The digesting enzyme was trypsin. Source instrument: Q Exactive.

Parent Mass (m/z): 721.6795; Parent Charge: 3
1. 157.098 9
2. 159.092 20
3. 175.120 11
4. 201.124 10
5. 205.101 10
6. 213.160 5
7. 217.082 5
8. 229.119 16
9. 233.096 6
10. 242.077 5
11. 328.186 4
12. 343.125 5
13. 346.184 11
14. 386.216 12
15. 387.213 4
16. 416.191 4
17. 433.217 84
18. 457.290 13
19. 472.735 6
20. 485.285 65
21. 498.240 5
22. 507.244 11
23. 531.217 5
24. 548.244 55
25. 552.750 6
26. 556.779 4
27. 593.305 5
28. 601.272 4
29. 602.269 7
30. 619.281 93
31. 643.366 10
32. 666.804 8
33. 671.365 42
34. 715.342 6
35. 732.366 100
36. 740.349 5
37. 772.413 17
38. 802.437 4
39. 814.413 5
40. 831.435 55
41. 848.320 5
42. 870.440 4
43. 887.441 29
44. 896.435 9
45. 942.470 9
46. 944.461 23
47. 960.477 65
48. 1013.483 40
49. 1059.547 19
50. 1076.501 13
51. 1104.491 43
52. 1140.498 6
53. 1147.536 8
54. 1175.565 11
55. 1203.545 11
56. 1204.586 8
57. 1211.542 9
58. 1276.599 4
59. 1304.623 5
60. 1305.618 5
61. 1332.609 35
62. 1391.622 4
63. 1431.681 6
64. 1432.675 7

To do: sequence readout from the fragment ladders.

Precursor: m/z 721.6795; charge: 3+; neutral mass: 2162.017 Da.

Starting from water plus a proton (19.018), the y series reads from the C-terminus:
y1 175.120: +156.102 = R
y3 346.184: +171.064 = a gap consistent with G + N
y4 433.217: +87.033 = S
y5 548.244: +115.027 = D
y6 619.281: +71.037 = A
y7 732.366: +113.085 = L/I
y8 831.435: +99.069 = V
y9 960.477: +129.042 = E
y10 1059.547: +99.070 = V
y12 1276.599: +217.052 = a gap consistent with C(+57.02) + G
y13 1391.622: +115.023 = D
Delta mass, final y ion to intact peptide (MH+): 771.40 = an open gap

From the N-terminus, the b series, with one proton (1.007) as its origin:
b? 386.216: +385.209 = an open gap
b? 485.285: +99.069 = V
b? 671.365: +186.080 = W
b? 772.413: +101.048 = T
b? 887.441: +115.028 = D
b? 944.461: +57.020 = G
b? 1104.491: +160.030 = C(+57.02)
b? 1332.609: +228.118 = a gap consistent with D + L/I, or E + V
b? 1431.681: +99.072 = V

That gives {385.209}VWTDGC(+57.02)VEVLADS{171.064}R; these steps do not settle the rest. Leu and Ile weigh the same, so both are written L.

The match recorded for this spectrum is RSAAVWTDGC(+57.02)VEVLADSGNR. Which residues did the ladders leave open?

385.209 Da is RSAA, whose residues add up to 385.207.
171.064 Da is GN, whose residues add up to 171.064.
The peptide's calculated mass is 2162.017 Da.

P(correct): 0.99
Annotation:
732.366	y7
619.281	y6
433.217	y4
485.285	b5
960.477	y9
831.435	y8
548.244	y5
1104.491	b10
671.365	b6
1332.609	b12
887.441	b8
944.461	b9
159.092	W immonium
1059.547	y10
772.413	b7
229.119	VE internal
457.290	a5
1076.501	a10
386.216	b4
346.184	y3
175.120	y1
643.366	a6
201.124	VE-CO internal
942.470	y9-H2O
666.804	b12++
1432.675	b13 iso1
715.342	y7-NH3
552.750	b10++
1431.681	b13
472.735	b9++
217.082	TD internal
531.217	y5-NH3
213.160	VL internal
814.413	y8-NH3
416.191	y4-NH3
328.186	VEV internal
1276.599	y12
601.272	y6-H2O
1391.622	y13